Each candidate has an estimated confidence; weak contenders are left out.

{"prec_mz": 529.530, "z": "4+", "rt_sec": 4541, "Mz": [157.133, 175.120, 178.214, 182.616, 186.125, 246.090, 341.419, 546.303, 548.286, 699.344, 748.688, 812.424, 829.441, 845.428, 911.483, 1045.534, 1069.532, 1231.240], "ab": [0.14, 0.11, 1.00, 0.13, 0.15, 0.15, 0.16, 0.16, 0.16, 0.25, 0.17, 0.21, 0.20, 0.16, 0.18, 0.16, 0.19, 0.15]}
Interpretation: MNVLADALK[GG]SINNAEK[GG]R 35% / none of these 65%
Observed mass: 2114.091 Da
Explained peaks: 175.120 -> y1, 246.090 -> b2, 546.303 -> y3, 829.441 -> y13²⁺, 845.428 -> y6, 1045.534 -> y8

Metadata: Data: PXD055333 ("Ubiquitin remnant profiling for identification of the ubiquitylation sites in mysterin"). The sample was taken from Homo sapiens. Recorded for this sample: strain: HEK293T; material: cells; extract: K-ε-GG ubiquitin remnant peptide enrichment. The proteins underwent trypsin digestion. Instrument: Orbitrap Fusion Lumos (fragmentation by HCD).